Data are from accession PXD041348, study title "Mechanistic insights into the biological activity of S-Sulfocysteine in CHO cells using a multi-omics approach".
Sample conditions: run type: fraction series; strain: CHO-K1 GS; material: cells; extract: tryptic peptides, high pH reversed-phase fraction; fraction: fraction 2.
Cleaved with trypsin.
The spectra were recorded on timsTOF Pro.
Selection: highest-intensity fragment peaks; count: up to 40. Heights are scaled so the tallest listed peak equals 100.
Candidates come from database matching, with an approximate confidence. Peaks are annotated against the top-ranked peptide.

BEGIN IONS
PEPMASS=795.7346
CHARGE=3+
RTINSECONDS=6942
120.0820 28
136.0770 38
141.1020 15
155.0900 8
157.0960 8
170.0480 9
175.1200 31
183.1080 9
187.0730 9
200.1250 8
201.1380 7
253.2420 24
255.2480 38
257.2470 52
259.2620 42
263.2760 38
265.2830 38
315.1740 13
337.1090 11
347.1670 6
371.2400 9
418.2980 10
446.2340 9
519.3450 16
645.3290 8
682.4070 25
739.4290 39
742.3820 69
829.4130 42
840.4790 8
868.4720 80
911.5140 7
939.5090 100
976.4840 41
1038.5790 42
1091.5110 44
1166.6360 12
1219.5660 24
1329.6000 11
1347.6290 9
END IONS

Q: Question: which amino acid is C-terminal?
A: Arginine, i.e. R.

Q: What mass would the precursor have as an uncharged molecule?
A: The neutral mass is 2384.182 Da, from (m/z − 1.00728) × 3.

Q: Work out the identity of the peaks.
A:
175.12	y1 +R
347.17	y3 +GD
446.23	y4 +V
645.33	y6 +AQ
742.38	y7 +P
829.41	y8 +S
976.48	y9 +F
1091.51	y10 +D
1219.57	y11 +Q
1347.63	y12 +Q
418.30	b1 +(+304.21)-L
519.35	b2 +T
682.41	b3 +Y
739.43	b4 +G
868.47	b5 +E
939.51	b6 +A
1038.58	b7 +V
1166.64	b8 +Q
840.48	a5
911.51	a6
157.10	int. VG
187.07	int. GE
120.08	immonium F
136.08	immonium Y

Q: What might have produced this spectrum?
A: (+304.21)-LTYGEAVQQDFSPAQVGDR
Estimated confidence: 99%
Other contenders: none close

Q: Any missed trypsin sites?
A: No.

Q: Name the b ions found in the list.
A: b1, b2, b3, b4, b5, b6, b7 and b8.

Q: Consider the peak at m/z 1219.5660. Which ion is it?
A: Peak m/z 1219.5660 -> y11: the last 11 residues (QDFSPAQVGDR), charge 1+.

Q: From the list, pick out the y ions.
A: y1, y3, y4, y6, y7, y8, y9, y10, y11 and y12.